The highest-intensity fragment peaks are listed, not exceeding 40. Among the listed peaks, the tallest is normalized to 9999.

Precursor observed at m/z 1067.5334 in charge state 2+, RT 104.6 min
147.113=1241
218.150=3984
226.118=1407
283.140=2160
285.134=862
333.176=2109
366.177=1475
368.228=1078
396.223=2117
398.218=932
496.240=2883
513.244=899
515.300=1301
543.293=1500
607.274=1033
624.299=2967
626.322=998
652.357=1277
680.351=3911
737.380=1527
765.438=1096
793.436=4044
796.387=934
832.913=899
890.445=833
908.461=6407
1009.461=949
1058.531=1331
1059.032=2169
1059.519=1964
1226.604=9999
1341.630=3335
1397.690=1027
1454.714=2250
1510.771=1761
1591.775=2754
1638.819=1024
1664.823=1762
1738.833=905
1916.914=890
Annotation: 147.113 = y_1, 218.150 = y_2, 333.176 = y_3, 496.240 = y_4, 624.299 = y_5, 737.380 = y_6, 1226.604 = y_11, 1341.630 = y_12, 1454.714 = y_13, 1591.775 = y_14, 796.387 = y_14(2+), 1738.833 = y_15, 283.140 = b_3, 396.223 = b_4, 543.293 = b_5, 680.351 = b_6, 793.436 = b_7, 908.461 = b_8, 1397.690 = b_13, 1510.771 = b_14, 1638.819 = b_15, 1916.914 = b_17, 607.274 = y_5-NH3, 890.445 = b_8-H2O, 368.228 = a_4, 515.300 = a_5, 652.357 = a_6, 765.438 = a_7, 1058.531 = prec-H2O(2+), 226.118 = int PQ, 285.134 = int FH, 366.177 = int HLD, 398.218 = int LFH, 513.244 = int FHLD, 1059.032 = prec-H2O(2+) isotope
Top hit: GPQLFHLDPSGTFIQYDAK, probability 0.99
Modified residues: none; Monoisotopic mass: 2133.0531 Da; Precursor mass error: -0.4 ppm; Matched intensity: 92%; Protein match: Proteasome subunit alpha type (NEMVEDRAFT_v1g168163, A7S9Y7); Position in protein: 150-168; Protein's organism: Nematostella vectensis; Observed mass: 2133.052 Da

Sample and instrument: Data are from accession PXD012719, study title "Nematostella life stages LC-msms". Organism(s): Nematostella vectensis. Proteolysis: trypsin. The mass spectrometer used was Q Exactive, with HCD as the fragmentation method.